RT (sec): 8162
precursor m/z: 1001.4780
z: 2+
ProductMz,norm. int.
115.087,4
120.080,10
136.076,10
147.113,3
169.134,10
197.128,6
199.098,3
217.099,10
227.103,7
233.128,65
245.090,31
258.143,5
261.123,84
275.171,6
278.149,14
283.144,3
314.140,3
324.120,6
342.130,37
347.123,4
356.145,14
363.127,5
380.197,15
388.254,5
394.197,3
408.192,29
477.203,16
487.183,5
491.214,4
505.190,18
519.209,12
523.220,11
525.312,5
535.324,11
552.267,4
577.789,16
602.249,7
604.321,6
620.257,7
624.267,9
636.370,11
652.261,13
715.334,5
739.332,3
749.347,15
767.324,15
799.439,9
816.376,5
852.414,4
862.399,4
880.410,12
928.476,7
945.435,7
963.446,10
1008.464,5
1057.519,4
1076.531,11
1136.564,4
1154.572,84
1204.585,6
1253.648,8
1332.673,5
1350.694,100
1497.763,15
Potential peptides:
* DEPYFPVPEEYTFIQK (near certain)
Modified residues: none; Elemental formula: C96H132N18O29; Share of listed intensity explained: 75%; Cleavages seen: 13 of 15; Species: Gallus gallus
Labelled peaks: imm(F) = 120.080, imm(Y) = 136.076, y1 = 147.113, int PV-CO = 169.134, int PV = 197.128, int EP = 227.103, int PY-CO = 233.128, y2-NH3 = 258.143, int PY = 261.123, y2 = 275.171, b3-H2O = 324.120, b3 = 342.130, int PEE = 356.145, y3 = 388.254, int PYF = 408.192, b4-H2O = 487.183, b4 = 505.190, int PEEY = 519.209, y4 = 535.324, int PVPEE = 552.267, y9²⁺ = 577.789, int PEEYT = 620.257, a5 = 624.267, y5 = 636.370, b5 = 652.261, int PVPEEY = 715.334, int PEEYTF = 767.324, y6 = 799.439, y7 = 928.476, b8 = 945.435, y8 = 1057.519, y9-H2O = 1136.564, y9 = 1154.572, y10 = 1253.648, y11-H2O = 1332.673, y11 = 1350.694, y12 = 1497.763

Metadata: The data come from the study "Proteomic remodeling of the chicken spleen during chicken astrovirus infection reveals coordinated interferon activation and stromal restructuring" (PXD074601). Sample source (organism): Gallus gallus. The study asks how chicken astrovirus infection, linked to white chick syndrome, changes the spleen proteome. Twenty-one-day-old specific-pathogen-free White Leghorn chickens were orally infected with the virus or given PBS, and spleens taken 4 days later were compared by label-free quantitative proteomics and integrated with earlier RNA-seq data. The sample: strain: specific-pathogen-free White Leghorn; material: spleen; time: 4 days post-infection. Protease for the digest: trypsin. The mass spectrometer used for acquisition was Q Exactive.